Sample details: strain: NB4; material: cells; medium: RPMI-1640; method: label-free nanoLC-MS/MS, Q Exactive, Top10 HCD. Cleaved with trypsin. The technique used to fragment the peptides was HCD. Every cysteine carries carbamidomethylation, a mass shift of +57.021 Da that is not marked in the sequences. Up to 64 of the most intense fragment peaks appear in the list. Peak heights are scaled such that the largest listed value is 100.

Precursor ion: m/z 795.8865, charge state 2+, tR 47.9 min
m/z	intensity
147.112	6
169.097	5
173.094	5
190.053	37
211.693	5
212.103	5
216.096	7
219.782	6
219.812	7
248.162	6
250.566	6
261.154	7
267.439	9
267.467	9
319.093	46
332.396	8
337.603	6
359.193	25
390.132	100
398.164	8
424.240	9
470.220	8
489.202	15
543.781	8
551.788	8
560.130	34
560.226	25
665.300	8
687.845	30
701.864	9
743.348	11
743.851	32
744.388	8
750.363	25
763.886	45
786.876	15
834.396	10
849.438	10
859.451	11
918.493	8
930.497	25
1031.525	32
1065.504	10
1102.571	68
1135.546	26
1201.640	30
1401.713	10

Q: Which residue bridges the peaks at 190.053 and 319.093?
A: gap=129.040; residue=glutamate (E); residue mass=129.043

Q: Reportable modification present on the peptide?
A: Affirmative: acetylation on the N-terminus and oxidation on M1.

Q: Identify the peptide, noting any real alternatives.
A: (ac)-M(ox)EAVATATAAKEPDK (0.99)

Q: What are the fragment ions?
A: y1 +K 147.112, y3 +PD 359.193, y8 859.451, y9 +A 930.497, y10 +T 1031.525, y11 +A 1102.571, y11²⁺ 551.788, y12 +V 1201.640, y14 +EA 1401.713, b1 +(ac)-M(ox) 190.053, b2 +E 319.093, b3 +A 390.132, b4 +V 489.202, y4-H2O 470.220, parent-CH4SO²⁺ 763.886, parent-H2O²⁺ 786.876

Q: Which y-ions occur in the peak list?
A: y1, y3, y8, y9, y10, y11, y12 and y14.